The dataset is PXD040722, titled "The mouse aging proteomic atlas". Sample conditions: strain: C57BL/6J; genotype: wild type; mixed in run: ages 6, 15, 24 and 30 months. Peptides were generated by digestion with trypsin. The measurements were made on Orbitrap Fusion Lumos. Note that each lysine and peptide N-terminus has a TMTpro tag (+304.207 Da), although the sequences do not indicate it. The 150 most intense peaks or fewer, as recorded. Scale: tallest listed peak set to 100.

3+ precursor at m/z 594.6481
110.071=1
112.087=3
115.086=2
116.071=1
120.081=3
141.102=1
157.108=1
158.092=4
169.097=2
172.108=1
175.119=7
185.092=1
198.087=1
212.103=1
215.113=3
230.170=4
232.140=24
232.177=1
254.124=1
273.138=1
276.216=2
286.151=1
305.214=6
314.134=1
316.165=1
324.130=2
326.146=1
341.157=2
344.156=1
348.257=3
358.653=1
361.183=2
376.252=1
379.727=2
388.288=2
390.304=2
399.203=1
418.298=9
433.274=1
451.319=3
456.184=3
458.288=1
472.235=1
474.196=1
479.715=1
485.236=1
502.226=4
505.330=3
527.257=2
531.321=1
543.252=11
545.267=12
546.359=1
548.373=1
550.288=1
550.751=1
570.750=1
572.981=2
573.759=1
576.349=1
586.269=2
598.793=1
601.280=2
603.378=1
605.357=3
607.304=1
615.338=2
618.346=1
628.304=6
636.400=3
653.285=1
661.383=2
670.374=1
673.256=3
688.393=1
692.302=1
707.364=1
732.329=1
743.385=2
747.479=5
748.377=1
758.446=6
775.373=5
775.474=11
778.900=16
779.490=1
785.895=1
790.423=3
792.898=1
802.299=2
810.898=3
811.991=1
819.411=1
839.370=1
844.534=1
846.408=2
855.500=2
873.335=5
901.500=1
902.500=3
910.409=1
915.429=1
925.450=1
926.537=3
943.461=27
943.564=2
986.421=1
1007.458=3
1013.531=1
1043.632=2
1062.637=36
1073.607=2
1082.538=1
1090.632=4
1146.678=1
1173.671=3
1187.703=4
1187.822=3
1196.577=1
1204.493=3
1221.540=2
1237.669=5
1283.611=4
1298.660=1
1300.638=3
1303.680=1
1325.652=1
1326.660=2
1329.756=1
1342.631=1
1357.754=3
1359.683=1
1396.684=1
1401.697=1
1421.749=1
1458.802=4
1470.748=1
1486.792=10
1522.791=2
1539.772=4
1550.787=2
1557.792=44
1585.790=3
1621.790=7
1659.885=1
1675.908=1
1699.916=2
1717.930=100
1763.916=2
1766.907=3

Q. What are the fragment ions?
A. 175.119 is y1 +R; 232.140 is y2 +G; 361.183 is y3 +E; 545.267 is y5 +PS; 273.138 is y5++; 692.302 is y6 +M[Oxidation]; 839.370 is y7 +F; 910.409 is y8 +A; 1007.458 is y9 +P; 418.298 is b1 +L; 505.330 is b2 +S; 775.474 is b4 +NR; 943.564 is b6 +PA; 1090.632 is b7 +F; 1237.669 is b8 +M[Oxidation]; 1421.749 is b10 +PS; 1550.787 is b11 +E; 157.108 is y1-H2O; 158.092 is y1-NH3; 215.113 is y2-NH3; 344.156 is y3-NH3; 527.257 is y5-H2O; 628.304 is y6-CH4SO; 775.373 is y7-CH4SO; 846.408 is y8-CH4SO; 943.461 is y9-CH4SO; 1300.638 is y12-CH4SO; 758.446 is b4-NH3; 379.727 is b4-NH3++; 855.500 is b5-NH3; 926.537 is b6-NH3; 1073.607 is b7-NH3; 1173.671 is b8-CH4SO; 1357.754 is b10-CH4SO; 1486.792 is b11-CH4SO; 390.304 is a1; 747.479 is a4; 1062.637 is a7; 1522.791 is a11; 314.134 is internal PSE; 316.165 is internal PAF; 112.087 is immonium R-NH3; 120.081 is immonium F; 305.214 is cleaved tag

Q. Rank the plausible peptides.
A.
  LSNRPAFM[Oxidation]PSEGR, 99%